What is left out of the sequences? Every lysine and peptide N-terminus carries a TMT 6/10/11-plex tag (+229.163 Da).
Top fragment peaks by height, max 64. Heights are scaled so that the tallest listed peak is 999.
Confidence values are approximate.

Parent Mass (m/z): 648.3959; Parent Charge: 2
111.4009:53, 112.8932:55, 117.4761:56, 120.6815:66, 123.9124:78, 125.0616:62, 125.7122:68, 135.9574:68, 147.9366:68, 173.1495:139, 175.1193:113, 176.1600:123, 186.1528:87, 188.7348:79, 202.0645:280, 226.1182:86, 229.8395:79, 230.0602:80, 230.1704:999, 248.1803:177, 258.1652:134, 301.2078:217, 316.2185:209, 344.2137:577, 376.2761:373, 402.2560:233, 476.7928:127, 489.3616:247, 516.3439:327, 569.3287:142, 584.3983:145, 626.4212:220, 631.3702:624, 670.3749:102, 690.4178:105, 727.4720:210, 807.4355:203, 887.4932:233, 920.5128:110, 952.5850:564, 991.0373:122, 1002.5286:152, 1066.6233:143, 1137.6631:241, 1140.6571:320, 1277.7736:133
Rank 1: NPQTHLK (99%)
Chemical formula: C52[13C]8H100N14[15N]2O15
Calculated mass: 1294.7763 Da
Error: +0.7 ppm
Share of listed intensity explained: 45%
Backbone bonds with an ion: 5 of 6
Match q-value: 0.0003
Order not shown by the fragments: P2-Q3
Fragment annotation: 230.1704 -> tag ion | 316.2185 -> a1 | 344.2137 -> b1 | 376.2761 -> y1 | 476.7928 -> y6 2+ | 489.3616 -> y2 | 569.3287 -> b3 | 626.4212 -> y3 | 670.3749 -> b4 | 727.4720 -> y4 | 807.4355 -> b5 | 920.5128 -> b6 | 952.5850 -> y6

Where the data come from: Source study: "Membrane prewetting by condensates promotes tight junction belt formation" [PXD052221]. Sampled organism(s): Canis lupus familiaris. Recorded for this sample: strain: MDCK-II. The digestion used trypsin. Instrument for these spectra: Orbitrap Fusion Lumos.